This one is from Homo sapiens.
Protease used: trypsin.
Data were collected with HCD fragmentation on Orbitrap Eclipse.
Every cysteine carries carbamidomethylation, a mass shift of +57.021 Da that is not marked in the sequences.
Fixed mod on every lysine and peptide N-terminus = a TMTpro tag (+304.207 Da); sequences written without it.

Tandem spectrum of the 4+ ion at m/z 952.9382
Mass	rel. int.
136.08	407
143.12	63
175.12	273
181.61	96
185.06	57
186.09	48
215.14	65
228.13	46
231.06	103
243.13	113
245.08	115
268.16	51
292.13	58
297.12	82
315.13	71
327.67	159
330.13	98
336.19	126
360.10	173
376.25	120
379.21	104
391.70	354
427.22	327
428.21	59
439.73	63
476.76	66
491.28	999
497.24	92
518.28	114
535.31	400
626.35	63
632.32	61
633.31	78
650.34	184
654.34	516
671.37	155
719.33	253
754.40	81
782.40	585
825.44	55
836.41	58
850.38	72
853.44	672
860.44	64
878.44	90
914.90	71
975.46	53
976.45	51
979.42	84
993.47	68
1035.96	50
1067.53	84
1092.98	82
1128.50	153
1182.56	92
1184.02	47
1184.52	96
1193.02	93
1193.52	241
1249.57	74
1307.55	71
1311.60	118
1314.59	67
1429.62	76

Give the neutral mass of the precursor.
3807.724 Da, the result of (m/z minus 1.00728) times 4.

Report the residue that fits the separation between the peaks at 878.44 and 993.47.
That is a gap of 115.03, so it matches aspartate (D) (residue mass 115.03).

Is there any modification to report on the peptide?
No, none to report.

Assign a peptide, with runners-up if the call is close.
1) ADYQAVDDEIEANLEEFDISEDDIDDGFRR [very strong]

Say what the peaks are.
* 175.12 = y(1) +R
* 535.31 = y(4) +GFR
* 268.16 = y(4)^2+
* 650.34 = y(5) +D
* 878.44 = y(7) +ID
* 439.73 = y(7)^2+
* 993.47 = y(8) +D
* 497.24 = y(8)^2+
* 719.33 = y(12)^2+
* 850.38 = y(14)^2+ +FD
* 914.90 = y(15)^2+ +E
* 979.42 = y(16)^2+ +E
* 1035.96 = y(17)^2+ +L
* 1092.98 = y(18)^2+ +N
* 1128.50 = y(19)^2+ +A
* 1193.02 = y(20)^2+ +E
* 1249.57 = y(21)^2+ +I
* 376.25 = b(1) +A
* 491.28 = b(2) +D
* 654.34 = b(3) +Y
* 782.40 = b(4) +Q
* 853.44 = b(5) +A
* 1067.53 = b(7) +VD
* 1182.56 = b(8) +D
* 1311.60 = b(9) +E
* 518.28 = y(4)-NH3
* 632.32 = y(5)-H2O
* 633.31 = y(5)-NH3
* 860.44 = y(7)-H2O
* 975.46 = y(8)-H2O
* 976.45 = y(8)-NH3
* 1307.55 = y(11)-NH3
* 1184.02 = y(20)-H2O^2+
* 1184.52 = y(20)-NH3^2+
* 836.41 = b(5)-NH3
* 626.35 = a(3)
* 754.40 = a(4)
* 825.44 = a(5)
* 186.09 = internal AN
* 215.14 = internal EI-CO
* 228.13 = internal NL
* 231.06 = internal DD
* 243.13 = internal EI
* 245.08 = internal DE
* 292.13 = internal YQ
* 297.12 = internal EAN-H2O
* 315.13 = internal EAN
* 330.13 = internal VDD
* 360.10 = internal DDE
* 428.21 = internal IEAN
* 136.08 = imm(Y)
* 1193.52 = y(20)^2+ isotope

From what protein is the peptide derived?
Calpain-2 catalytic subunit (CAPN2, P17655), residues 507 to 536.